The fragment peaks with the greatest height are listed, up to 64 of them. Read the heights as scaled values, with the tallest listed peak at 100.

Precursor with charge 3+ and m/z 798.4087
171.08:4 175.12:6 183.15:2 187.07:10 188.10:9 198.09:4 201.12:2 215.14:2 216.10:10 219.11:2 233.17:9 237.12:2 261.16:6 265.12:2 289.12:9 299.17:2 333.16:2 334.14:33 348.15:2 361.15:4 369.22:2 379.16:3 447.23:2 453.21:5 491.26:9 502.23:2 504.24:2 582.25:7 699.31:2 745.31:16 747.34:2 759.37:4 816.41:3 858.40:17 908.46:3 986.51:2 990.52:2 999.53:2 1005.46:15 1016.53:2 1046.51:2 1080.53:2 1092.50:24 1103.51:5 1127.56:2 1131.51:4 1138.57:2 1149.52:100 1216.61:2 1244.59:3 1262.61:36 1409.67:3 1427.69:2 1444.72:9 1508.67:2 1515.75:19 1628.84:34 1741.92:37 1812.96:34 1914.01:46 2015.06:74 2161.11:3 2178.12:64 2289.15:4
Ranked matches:
- NTYTTALLAYTFSLARDTNTR [0.99]
Modified residues: none
Monoisotopic mass: 2392.2023 Da
Bonds covered: 10 of 20
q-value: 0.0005
Precursor neutral mass: 2392.204 Da
Peak annotations:
175.12 → y1 +R
491.26 → y4 +TNT
1444.72 → y12
1515.75 → y13 +A
1628.84 → y14 +L
1741.92 → y15 +L
1812.96 → y16 +A
1914.01 → y17 +T
2015.06 → y18 +T
2178.12 → y19 +Y
216.10 → b2 +NT
379.16 → b3 +Y
237.12 → y4-H2O 2+
1427.69 → y12-NH3
999.53 → y18-NH3 2+
2161.11 → y19-NH3
198.09 → b2-H2O
361.15 → b3-H2O
188.10 → a2
201.12 → internal SL
265.12 → internal TY

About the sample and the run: The sample analysed here came from Danio rerio. Conditions of this sample: material: regenerating mandible tissue. Peptides were generated by digestion with trypsin. The spectra were recorded on Q Exactive HF. Fragment peaks have been charge-reduced to 1+ wherever their charge could be determined.